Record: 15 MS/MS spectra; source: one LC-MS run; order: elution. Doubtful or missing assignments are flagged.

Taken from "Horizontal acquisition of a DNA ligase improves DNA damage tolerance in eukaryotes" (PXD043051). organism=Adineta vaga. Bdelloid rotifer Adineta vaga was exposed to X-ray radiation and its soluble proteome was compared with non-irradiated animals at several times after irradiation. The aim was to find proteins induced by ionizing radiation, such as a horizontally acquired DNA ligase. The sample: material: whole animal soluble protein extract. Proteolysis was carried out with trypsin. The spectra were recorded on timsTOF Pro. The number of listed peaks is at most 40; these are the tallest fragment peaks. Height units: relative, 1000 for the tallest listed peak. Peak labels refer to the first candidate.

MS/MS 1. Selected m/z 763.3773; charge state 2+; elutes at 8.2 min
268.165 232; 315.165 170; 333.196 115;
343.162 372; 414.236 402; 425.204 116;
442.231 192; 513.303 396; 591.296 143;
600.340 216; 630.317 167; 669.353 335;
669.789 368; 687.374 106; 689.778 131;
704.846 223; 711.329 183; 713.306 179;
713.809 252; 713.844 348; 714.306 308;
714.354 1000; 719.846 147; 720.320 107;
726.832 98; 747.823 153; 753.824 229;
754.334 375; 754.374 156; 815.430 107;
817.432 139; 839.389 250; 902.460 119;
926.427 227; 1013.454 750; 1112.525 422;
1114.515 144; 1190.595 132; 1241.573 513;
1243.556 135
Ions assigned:
- 711.329: y6
- 839.389: y8 +GA
- 926.427: y9 +S
- 1013.454: y10 +S
- 1112.525: y11 +V
- 1241.573: y12 +E
- 713.844: y13 2+ +K[+57.0215]
- 414.236: b3 +VK[+57.0215]E
- 513.303: b4 +V
- 600.340: b5 +S
- 687.374: b6 +S
- 815.430: b8 +GA
- 902.460: b9 +S
- 315.165: y3-NH3
- 704.846: y13-H2O 2+
- 268.165: b2-NH3
- 669.353: b6-H2O
- 754.374: precursor-H2O 2+
Peptide: VK[+57.0215]EVSSGASYEANK (0.75)
Neutral mass: 1524.740 Da

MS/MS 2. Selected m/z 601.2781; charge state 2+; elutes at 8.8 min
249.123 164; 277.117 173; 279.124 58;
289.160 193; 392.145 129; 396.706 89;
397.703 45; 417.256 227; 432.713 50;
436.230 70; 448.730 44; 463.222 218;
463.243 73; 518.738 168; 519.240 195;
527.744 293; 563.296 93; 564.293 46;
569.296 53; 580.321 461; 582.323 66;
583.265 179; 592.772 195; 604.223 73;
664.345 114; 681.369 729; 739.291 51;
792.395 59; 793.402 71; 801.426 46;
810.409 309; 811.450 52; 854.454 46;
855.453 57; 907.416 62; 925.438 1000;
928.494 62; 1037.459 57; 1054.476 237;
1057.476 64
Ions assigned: no assignments
Peptide: unknown
Neutral mass: 1200.542 Da

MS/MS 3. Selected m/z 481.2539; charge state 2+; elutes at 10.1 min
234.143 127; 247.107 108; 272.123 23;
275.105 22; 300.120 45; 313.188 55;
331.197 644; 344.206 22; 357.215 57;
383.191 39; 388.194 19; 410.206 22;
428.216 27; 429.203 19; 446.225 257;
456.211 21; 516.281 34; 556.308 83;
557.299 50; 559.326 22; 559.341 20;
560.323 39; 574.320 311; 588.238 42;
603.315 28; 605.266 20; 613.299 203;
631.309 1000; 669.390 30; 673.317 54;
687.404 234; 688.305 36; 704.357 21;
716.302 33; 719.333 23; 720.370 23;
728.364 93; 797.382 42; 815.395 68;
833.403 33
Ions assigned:
- 234.143: y2 +SK
- 331.197: y3 +P
- 446.225: y4 +D
- 574.320: y5 +K
- 687.404: y6 +L
- 344.206: y6 2+
- 275.105: b2 +[-18.0106]-EY
- 516.281: b4 +LK
- 631.309: b5 +D
- 728.364: b6 +P
- 815.395: b7 +S
- 313.188: y3-H2O
- 428.216: y4-H2O
- 429.203: y4-NH3
- 556.308: y5-H2O
- 557.299: y5-NH3
- 669.390: y6-H2O
- 613.299: b5-H2O
- 797.382: b7-H2O
- 247.107: a2
- 603.315: a5
- 300.120: int(DPS)
- 357.215: int(LKD)
Peptide: [-18.0106]-EYLKDPSK (0.75)
Neutral mass: 960.493 Da

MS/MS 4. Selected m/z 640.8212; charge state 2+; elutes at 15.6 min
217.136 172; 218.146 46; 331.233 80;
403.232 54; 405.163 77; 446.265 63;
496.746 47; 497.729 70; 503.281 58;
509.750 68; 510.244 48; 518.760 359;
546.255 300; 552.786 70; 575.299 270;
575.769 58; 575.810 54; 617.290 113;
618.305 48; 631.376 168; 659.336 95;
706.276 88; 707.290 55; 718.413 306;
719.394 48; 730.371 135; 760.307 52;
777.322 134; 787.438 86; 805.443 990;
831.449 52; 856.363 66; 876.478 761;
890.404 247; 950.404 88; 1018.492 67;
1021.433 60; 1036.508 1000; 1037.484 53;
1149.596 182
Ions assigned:
- 331.233: y3 +ALK
- 446.265: y4 +D
- 631.376: y5 +K[+57.0215]
- 718.413: y6 +S
- 805.443: y7 +S
- 403.232: y7 2+
- 876.478: y8 +A
- 1036.508: y9 +C[+57.0215]
- 518.760: y9 2+
- 1149.596: y10 +L
- 575.299: y10 2+
- 405.163: b3 +MLC[+57.0215]
- 950.404: b8
- 1021.433: b9 +A
- 787.438: y7-H2O
- 1018.492: y9-H2O
- 509.750: y9-H2O 2+
- 510.244: y9-NH3 2+
- 217.136: a2
Peptide: MLC[+57.0215]ASSK[+57.0215]DALK (0.65); or MLC[+57.0215]ASSKD[+57.0215]ALK (0.05)
Positional isomers that this scan does not fully resolve.
Neutral mass: 1279.628 Da

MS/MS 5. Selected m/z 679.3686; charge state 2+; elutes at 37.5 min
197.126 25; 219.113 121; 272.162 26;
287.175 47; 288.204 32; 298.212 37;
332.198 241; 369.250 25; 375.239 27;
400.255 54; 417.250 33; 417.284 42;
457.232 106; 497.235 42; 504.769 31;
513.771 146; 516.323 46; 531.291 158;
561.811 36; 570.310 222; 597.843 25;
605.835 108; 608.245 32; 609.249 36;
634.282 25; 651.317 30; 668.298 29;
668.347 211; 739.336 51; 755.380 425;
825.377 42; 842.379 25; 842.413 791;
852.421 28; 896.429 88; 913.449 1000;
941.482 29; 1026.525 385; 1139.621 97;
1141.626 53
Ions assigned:
- 417.250: y3 +E[+14.0157]VR
- 531.291: y4 +N
- 668.347: y5 +H
- 755.380: y6 +S
- 842.413: y7 +S
- 913.449: y8 +A
- 457.232: y8 2+
- 1026.525: y9 +L
- 513.771: y9 2+
- 1139.621: y10 +L
- 570.310: y10 2+
- 605.835: y11 2+ +A
- 219.113: b2 +FA
- 332.198: b3 +L
- 516.323: b5 +LA
- 941.482: b9
- 651.317: y5-NH3
- 825.377: y7-NH3
- 896.429: y8-NH3
- 504.769: y9-H2O 2+
- 272.162: int(LAS)
- 298.212: int(ALL)
- 369.250: int(ALLA)
Peptide: FALLASSHNE[+14.0157]VR (0.45); or FALLASSHNEVR[+14.0157] (0.45)
Positional isomers that this scan does not fully resolve.
Neutral mass: 1356.723 Da

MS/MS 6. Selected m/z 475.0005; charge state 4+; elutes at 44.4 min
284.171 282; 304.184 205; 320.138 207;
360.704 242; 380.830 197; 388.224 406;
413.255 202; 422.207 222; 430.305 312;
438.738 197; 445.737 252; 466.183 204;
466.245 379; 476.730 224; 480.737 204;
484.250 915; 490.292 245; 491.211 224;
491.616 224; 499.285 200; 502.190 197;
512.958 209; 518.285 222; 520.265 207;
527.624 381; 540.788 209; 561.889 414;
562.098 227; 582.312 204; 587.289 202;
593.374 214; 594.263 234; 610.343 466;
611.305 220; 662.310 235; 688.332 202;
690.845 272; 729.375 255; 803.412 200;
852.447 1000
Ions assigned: no assignments
Peptide: none found
Neutral mass: 1895.973 Da

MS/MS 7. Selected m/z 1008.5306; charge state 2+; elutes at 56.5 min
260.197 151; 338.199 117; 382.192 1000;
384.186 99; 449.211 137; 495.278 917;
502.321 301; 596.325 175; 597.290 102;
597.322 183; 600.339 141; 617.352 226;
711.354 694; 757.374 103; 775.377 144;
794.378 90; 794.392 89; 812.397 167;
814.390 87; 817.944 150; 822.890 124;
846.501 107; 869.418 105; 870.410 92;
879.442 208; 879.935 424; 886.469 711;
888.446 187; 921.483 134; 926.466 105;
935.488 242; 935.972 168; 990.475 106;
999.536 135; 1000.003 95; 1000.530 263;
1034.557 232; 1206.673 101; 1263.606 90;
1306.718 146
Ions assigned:
- 502.321: y4
- 617.352: y5 +D
- 846.501: y7 +TK
- 1034.557: y9 +GM
- 817.944: y15 2+
- 886.469: y16 2+ +H
- 382.192: b3 +MIH
- 495.278: b4 +I
- 596.325: b5 +T
- 711.354: b6 +D
- 812.397: b7 +T
- 869.418: b8 +G
- 935.488: b17 2+
- 794.392: b7-H2O
- 926.466: b17-H2O 2+
- 999.536: precursor-H2O 2+
- 1000.003: precursor-NH3 2+
Peptide: MIHITDTGIGMTKDE[+14.0157]LVK (0.55); or MIHITDTGIGMTKD[+14.0157]ELVK (0.10); or MIHITDTGIGMTKDELVK[+14.0157] (0.10)
Positional isomers that this scan does not fully resolve.
Neutral mass: 2015.047 Da

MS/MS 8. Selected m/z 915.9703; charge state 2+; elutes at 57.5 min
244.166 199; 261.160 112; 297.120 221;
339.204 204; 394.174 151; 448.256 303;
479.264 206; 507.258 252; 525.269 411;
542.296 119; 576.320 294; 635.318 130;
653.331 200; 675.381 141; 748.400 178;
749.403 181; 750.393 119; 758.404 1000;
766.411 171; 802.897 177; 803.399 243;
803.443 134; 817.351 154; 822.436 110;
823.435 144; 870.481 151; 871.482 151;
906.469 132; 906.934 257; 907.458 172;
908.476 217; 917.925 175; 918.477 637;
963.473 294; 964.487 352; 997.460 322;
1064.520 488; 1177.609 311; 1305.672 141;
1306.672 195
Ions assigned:
- 244.166: y2 +PK
- 448.256: y4 +GF
- 576.320: y5 +Q
- 675.381: y6 +V
- 803.443: y7 +Q
- 963.473: y8 +C[+57.0215]
- 1064.520: y9 +T
- 1177.609: y10 +L
- 1305.672: y11 +Q
- 758.404: y13 2+ +PI
- 822.436: y14 2+ +Q
- 525.269: b5
- 653.331: b6 +Q
- 766.411: b7 +L
- 749.403: y13-H2O 2+
- 297.120: b3-H2O
- 394.174: b4-H2O
- 507.258: b5-H2O
- 635.318: b6-H2O
- 748.400: b7-H2O
- 906.469: precursor-H2O 2+
- 339.204: int(QPI)
- 1306.672: y11 M+1
Peptide: EGQPIQLTC[+57.0215]QVQGFPK via the M+1 peak (0.99)
Mods: carbamidomethylation on C9; Matched intensity: 61%; Neutral mass: 1829.926 Da (M+1 peak); Residues whose order the peaks leave open: E1-G2, P4-I5, G13-F14, P15-K16

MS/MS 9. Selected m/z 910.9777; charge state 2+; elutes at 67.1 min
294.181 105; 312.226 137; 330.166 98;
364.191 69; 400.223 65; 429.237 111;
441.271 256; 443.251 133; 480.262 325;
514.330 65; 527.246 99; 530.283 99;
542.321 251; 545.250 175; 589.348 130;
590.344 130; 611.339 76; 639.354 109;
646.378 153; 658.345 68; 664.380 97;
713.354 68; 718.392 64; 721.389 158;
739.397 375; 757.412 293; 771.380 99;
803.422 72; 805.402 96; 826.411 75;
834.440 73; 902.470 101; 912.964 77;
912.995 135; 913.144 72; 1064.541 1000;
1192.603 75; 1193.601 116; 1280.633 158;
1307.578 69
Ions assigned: no assignments
Peptide: no peptide assigned
Neutral mass: 1819.941 Da

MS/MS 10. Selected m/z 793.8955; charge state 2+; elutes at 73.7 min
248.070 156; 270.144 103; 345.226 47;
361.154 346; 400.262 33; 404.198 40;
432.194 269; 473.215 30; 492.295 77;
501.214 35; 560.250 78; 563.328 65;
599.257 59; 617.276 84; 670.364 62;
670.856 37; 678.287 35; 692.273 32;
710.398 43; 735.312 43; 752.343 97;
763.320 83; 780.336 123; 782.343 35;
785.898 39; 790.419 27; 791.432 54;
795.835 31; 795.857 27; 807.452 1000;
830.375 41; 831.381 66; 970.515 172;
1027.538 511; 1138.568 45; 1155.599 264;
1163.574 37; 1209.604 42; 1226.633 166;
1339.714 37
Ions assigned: no assignments
Peptide: unknown
Neutral mass: 1585.776 Da

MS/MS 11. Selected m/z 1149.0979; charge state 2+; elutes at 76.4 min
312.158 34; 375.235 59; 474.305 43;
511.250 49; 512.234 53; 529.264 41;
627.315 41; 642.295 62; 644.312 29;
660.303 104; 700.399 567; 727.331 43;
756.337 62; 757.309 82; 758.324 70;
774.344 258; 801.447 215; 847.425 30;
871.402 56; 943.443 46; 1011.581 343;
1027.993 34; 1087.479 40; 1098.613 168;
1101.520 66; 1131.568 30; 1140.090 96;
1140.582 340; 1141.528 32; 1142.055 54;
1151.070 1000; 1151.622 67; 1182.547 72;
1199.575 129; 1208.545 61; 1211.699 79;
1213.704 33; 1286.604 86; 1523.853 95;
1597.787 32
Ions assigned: no assignments
Peptide: unidentified
Neutral mass: 2296.181 Da

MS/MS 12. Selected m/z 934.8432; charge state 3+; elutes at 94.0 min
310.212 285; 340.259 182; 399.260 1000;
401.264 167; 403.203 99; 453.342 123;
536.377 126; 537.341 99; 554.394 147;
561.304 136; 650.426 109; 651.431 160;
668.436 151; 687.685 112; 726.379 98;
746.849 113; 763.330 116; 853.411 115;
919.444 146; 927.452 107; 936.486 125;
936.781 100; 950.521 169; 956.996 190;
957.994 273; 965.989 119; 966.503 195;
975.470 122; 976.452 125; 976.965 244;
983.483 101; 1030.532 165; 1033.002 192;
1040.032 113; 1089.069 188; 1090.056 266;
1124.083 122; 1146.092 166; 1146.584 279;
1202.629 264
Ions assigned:
- 399.260: y4
- 340.259: b3 +LII
- 453.342: b4 +I
- 554.394: b5 +T
- 668.436: b6 +N
- 965.989: b18 2+
- 1089.069: b20 2+ +FV
- 1146.092: b21 2+ +N
- 1202.629: b22 2+ +I
- 536.377: b5-H2O
- 650.426: b6-H2O
- 956.996: b18-H2O 2+
- 1030.532: b19-H2O 2+
- 310.212: int(IPV)
- 1146.584: b21 2+ M+1
Peptide: LIIITNPNVDHQAVDEASFVNIPVIA (0.90)
Mods: none; Matched intensity: 49%; Neutral mass: 2801.508 Da; Residues whose order the peaks leave open: P7-S18, F19-V20, P23-A26

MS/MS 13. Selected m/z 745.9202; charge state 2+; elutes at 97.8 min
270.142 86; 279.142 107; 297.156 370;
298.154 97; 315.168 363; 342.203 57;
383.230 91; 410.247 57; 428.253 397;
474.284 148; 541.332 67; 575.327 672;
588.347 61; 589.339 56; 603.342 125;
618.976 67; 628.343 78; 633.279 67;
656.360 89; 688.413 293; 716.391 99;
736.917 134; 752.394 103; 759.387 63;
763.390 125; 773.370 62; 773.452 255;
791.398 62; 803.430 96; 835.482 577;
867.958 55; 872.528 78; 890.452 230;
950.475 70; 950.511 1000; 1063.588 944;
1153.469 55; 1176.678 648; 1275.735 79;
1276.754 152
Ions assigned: no assignments
Peptide: unidentified
Neutral mass: 1489.826 Da

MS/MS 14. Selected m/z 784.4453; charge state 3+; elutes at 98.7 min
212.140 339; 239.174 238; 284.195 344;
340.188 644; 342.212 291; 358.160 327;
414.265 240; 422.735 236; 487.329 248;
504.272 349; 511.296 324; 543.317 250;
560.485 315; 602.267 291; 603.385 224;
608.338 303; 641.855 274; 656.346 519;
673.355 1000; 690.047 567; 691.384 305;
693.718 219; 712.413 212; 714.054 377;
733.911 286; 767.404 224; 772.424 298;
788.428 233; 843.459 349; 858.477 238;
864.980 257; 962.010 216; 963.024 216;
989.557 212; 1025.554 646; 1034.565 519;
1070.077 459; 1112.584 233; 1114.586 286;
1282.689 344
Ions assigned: no assignments
Peptide: unknown
Neutral mass: 2350.314 Da

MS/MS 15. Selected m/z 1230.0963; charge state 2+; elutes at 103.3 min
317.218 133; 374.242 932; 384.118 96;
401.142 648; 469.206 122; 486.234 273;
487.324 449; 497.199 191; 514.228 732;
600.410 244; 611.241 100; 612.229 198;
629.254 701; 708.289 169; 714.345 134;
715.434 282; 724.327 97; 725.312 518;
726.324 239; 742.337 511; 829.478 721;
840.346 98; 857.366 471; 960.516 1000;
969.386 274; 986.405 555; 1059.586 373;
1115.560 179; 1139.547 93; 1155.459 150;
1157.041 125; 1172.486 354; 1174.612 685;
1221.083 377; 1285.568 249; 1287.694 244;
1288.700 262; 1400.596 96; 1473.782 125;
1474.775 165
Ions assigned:
- 317.218: y3 +GLK
- 374.242: y4 +G
- 487.324: y5 +I
- 600.410: y6 +I
- 715.434: y7 +D
- 829.478: y8 +N
- 960.516: y9 +M
- 1059.586: y10 +V
- 1174.612: y11 +D
- 1287.694: y12 +L
- 1473.782: y13 +W
- 1115.560: y20 2+
- 401.142: b4
- 514.228: b5 +I
- 629.254: b6 +D
- 742.337: b7 +L
- 857.366: b8 +D
- 986.405: b9 +E
- 1172.486: b10 +W
- 1285.568: b11 +L
- 1400.596: b12 +D
- 384.118: b4-NH3
- 497.199: b5-NH3
- 611.241: b6-H2O
- 612.229: b6-NH3
- 724.327: b7-H2O
- 725.312: b7-NH3
- 840.346: b8-NH3
- 969.386: b9-NH3
- 1155.459: b10-NH3
- 486.234: a5
- 714.345: a7
- 1221.083: precursor-H2O 2+
- 1288.700: y12 M+1
- 1474.775: y13 M+1
Peptide: NDGNIDLDEWLDVMNDIIGGLK (0.99)
Mods: none; Matched intensity: 94%; Neutral mass: 2458.178 Da; Residues whose order the peaks leave open: N1-D2, G3-N4, G20-K22